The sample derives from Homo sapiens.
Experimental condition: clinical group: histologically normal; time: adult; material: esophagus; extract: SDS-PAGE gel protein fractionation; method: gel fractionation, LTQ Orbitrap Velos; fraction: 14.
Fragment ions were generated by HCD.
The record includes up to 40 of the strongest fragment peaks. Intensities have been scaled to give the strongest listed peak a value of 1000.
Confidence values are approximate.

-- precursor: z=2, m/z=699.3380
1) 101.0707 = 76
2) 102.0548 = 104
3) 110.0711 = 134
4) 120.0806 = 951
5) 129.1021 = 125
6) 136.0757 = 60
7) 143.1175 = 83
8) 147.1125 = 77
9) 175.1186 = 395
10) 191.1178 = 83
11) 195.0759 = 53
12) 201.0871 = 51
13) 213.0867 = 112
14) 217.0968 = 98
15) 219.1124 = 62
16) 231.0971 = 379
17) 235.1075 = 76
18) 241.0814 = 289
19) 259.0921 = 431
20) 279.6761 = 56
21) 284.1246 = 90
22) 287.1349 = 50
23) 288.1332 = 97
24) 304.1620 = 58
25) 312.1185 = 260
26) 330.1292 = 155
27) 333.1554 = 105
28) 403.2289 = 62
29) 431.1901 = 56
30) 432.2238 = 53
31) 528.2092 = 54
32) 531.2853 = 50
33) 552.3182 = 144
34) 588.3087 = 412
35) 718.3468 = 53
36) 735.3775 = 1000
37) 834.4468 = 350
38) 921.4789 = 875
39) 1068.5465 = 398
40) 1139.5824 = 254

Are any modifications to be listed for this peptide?
No, there is none to report.

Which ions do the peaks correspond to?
[(101.0707, "Q immonium"), (102.0548, "a1"), (120.0806, "F immonium"), (175.1186, "y1"), (191.1178, "int. AF-CO"), (201.0871, "int. EA"), (217.0968, "int. FS-H2O"), (219.1124, "int. AF"), (231.0971, "a2"), (235.1075, "int. FS"), (241.0814, "b2-H2O"), (259.0921, "b2"), (287.1349, "y2-NH3"), (304.1620, "y2"), (312.1185, "b3-H2O"), (330.1292, "b3"), (333.1554, "int. FGQ"), (403.2289, "y3"), (432.2238, "int. VFGQ"), (531.2853, "y4"), (588.3087, "y5"), (718.3468, "y6-NH3"), (735.3775, "y6"), (834.4468, "y7"), (921.4789, "y8"), (1068.5465, "y9"), (1139.5824, "y10")]

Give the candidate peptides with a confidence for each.
1. EEAFSVFGQVER: 0.99

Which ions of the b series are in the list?
b2 and b3.

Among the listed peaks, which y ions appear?
y1, y2, y3, y4, y5, y6, y7, y8, y9 and y10.

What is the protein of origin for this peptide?
Non-POU domain-containing octamer-binding protein (NONO, Q15233), residues 165 to 176.

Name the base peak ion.
m/z 735.3775: y6, the last 6 residues (FGQVER), charge 1+.